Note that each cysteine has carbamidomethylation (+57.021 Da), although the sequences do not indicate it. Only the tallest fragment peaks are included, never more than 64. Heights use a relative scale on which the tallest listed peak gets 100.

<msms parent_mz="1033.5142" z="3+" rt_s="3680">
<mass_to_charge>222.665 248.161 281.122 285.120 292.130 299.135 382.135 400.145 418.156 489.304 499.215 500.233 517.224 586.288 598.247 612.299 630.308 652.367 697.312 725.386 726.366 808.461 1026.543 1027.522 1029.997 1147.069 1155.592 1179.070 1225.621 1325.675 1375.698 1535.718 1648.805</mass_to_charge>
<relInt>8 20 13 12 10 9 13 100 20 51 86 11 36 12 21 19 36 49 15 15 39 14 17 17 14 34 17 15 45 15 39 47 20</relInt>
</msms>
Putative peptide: DSNTVLLPSNPSDVTSM(ox)VAQAM(ox)GVYGALTK
Confidence in the match: 90%
Precursor error: +8.4 ppm | Source protein: Stomatin-like protein 2, mitochondrial (Stoml2, Q99JB2) | Observed mass: 3097.521 Da | Residues the ladder does not order: D1-T4, L7-S12, D13-Q20, A21-M22, G23-V24, G26-L28, T29-K30
Assignments: 248.161 (y2) | 292.130 (YGA internal) | 299.135 (PSN internal) | 400.145 (b4-H2O) | 418.156 (b4) | 489.304 (y5) | 499.215 (b5-H2O) | 500.233 (PSDVT internal) | 517.224 (b5) | 598.247 (PSNPSD internal) | 612.299 (b6-H2O) | 630.308 (b6) | 652.367 (y6) | 725.386 (b7-H2O) | 726.366 (b7-NH3) | 808.461 (y8) | 1026.543 (y10) | 1027.522 (p-H2O+++) | 1225.621 (b12)

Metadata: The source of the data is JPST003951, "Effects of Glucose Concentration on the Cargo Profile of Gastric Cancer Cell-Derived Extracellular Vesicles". Sample source (organism): Mus musculus. Sample details: strain: GAN-KP gastric cancer cells; material: extracellular vesicles from conditioned medium. The proteins were cleaved with trypsin. Run on Q Exactive.